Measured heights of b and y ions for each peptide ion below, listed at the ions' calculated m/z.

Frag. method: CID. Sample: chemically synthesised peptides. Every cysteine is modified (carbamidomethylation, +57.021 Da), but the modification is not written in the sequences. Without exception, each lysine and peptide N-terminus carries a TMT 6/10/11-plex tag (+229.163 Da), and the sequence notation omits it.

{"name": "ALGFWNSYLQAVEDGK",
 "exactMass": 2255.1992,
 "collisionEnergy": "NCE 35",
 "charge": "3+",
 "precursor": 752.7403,
 "peaks": [[301.207, 5, "b_1"], [339.187, 2, "y_4 2+"], [376.276, 40, "y_1"], [414.291, 5, "b_2"], [424.240, 2, "y_6 2+"], [433.297, 41, "y_2"], [471.313, 5, "b_3"], [488.269, 10, "y_7 2+"], [544.811, 5, "y_8 2+"], [548.324, 41, "y_3"], [618.381, 19, "b_4"], [626.343, 10, "y_9 2+"], [669.859, 7, "y_10 2+"], [677.367, 78, "y_4"], [726.880, 14, "y_11 2+"], [776.435, 36, "y_5"], [804.461, 9, "b_5"], [847.472, 19, "y_6"], [893.454, 100, "y_13 2+"], [918.503, 9, "b_6"], [921.965, 3, "y_14 2+"], [975.531, 7, "y_7"], [978.507, 3, "y_15 2+"], [1005.536, 21, "b_7"], [1088.615, 3, "y_8"], [1168.599, 12, "b_8"], [1281.683, 7, "b_9"], [1409.741, 5, "b_10"], [1480.779, 2, "b_11"]]}

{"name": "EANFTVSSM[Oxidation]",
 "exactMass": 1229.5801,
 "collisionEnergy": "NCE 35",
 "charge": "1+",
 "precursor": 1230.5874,
 "peaks": [[359.213, 7, "b_1"], [430.250, 14, "b_2"], [544.293, 34, "b_3"], [691.361, 52, "b_4"], [792.409, 76, "b_5"], [872.382, 3, "y_8"], [891.477, 100, "b_6"], [978.509, 38, "b_7"], [1065.541, 21, "b_8"]]}

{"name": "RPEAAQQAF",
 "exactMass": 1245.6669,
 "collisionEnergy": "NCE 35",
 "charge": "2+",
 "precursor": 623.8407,
 "peaks": [[237.123, 2, "y_2"], [342.206, 2, "b_4 2+"], [365.182, 2, "y_3"], [377.724, 3, "b_5 2+"], [386.271, 11, "b_1"], [441.753, 11, "b_6 2+"], [483.324, 2, "b_2"], [505.783, 70, "b_7 2+"], [541.301, 100, "b_8 2+"], [564.278, 1, "y_5"], [612.367, 7, "b_3"], [683.404, 3, "b_4"], [754.441, 6, "b_5"], [861.410, 6, "y_8"], [882.500, 14, "b_6"], [1010.558, 5, "b_7"], [1081.595, 2, "b_8"]]}

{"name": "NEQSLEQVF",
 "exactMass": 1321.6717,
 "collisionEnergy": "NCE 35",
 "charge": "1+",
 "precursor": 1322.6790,
 "peaks": [[473.256, 6, "b_2"], [601.314, 10, "b_3"], [688.346, 11, "b_4"], [801.430, 18, "b_5"], [930.473, 42, "b_6"], [1058.532, 82, "b_7"], [1157.600, 100, "b_8"]]}

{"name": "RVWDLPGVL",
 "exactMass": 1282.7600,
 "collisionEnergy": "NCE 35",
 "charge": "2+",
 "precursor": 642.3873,
 "peaks": [[231.170, 2, "y_2"], [385.245, 19, "y_4"], [386.271, 5, "b_1"], [393.727, 42, "b_4 2+"], [450.269, 15, "b_5 2+"], [485.340, 4, "b_2"], [498.329, 31, "y_5"], [527.306, 58, "b_7 2+"], [576.840, 100, "b_8 2+"], [613.356, 11, "y_6"], [671.419, 4, "b_3"], [786.446, 53, "b_4"], [898.503, 2, "y_8"], [899.530, 31, "b_5"], [1053.604, 11, "b_7"], [1152.673, 2, "b_8"]]}

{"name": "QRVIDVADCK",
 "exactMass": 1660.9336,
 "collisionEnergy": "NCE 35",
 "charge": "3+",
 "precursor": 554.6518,
 "peaks": [[188.642, 1, "y_1 2+"], [358.229, 1, "b_1"], [363.745, 3, "b_4 2+"], [376.276, 23, "y_1"], [421.258, 100, "b_5 2+"], [470.793, 10, "b_6 2+"], [506.311, 8, "b_7 2+"], [514.330, 2, "b_2"], [536.306, 34, "y_2"], [563.825, 90, "b_8 2+"], [643.840, 14, "b_9 2+"], [651.333, 18, "y_3"], [652.863, 10, "y_9 2+"], [722.370, 10, "y_4"], [726.482, 2, "b_4"], [821.439, 26, "y_5"], [841.509, 3, "b_5"], [936.466, 1, "y_6"], [940.578, 1, "b_6"], [1011.615, 1, "b_7"], [1126.642, 2, "b_8"]]}